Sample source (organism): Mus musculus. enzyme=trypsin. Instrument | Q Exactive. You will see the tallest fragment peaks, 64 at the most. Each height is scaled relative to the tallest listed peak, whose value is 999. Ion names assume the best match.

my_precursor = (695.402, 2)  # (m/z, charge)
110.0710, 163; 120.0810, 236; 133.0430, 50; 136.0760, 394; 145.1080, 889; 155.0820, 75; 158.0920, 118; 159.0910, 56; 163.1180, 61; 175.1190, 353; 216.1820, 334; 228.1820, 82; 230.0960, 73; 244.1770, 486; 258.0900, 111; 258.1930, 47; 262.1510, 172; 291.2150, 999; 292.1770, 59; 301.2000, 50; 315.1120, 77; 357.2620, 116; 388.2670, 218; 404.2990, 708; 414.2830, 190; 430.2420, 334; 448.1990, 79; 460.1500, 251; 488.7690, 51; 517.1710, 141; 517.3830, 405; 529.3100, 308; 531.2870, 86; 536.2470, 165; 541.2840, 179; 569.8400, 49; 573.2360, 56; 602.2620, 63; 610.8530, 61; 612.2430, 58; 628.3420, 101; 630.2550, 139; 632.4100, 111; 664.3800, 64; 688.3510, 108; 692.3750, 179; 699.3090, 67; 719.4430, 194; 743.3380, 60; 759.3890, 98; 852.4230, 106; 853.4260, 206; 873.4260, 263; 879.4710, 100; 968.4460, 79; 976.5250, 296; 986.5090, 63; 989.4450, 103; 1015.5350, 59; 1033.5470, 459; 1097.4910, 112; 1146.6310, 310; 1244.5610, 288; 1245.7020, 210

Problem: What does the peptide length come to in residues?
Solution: A total of 10 residues.

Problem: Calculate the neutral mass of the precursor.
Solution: Mass (neutral) 1388.789 Da, computed as (m/z − 1.00728) × 2.

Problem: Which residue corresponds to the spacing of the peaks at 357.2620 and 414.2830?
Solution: The distance between the peaks is 57.0210, which fits the residue mass of glycine (G), 57.0215.

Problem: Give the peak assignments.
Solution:
y1 291.2150
y2 404.2990
y3 517.3830
y4 632.4100
y5 719.4430
y6 879.4710
y7 976.5250
y7++ 488.7690
y8 1033.5470
y9 1146.6310
b1 244.1770
b2 357.2620
b3 414.2830
b7 873.4260
b8 986.5090
y8-H2O 1015.5350
a1 216.1820
int(GP) 155.0820
int(PC(cam)-CO) 230.0960
int(PC(cam)) 258.0900
int(GPC(cam)) 315.1120
int(PC(cam)SD) 460.1500
int(PC(cam)SDI) 573.2360
imm. C(cam) 133.0430
tag ion 145.1080

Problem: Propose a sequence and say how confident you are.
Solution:
#1 (itraq4)-VLGPC(cam)SDILK(itraq4) | 0.99

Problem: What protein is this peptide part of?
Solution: cAMP-dependent protein kinase type I-alpha regulatory subunit (Prkar1a, Q9DBC7), residues 358 to 367.

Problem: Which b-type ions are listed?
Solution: b1, b2, b3, b7 and b8.

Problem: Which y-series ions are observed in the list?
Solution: y1, y2, y3, y4, y5, y6, y7, y8 and y9.

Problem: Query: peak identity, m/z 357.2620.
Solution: You are looking at b2 at m/z 357.2620, which corresponds to the first 2 residues (VL), charge 1+.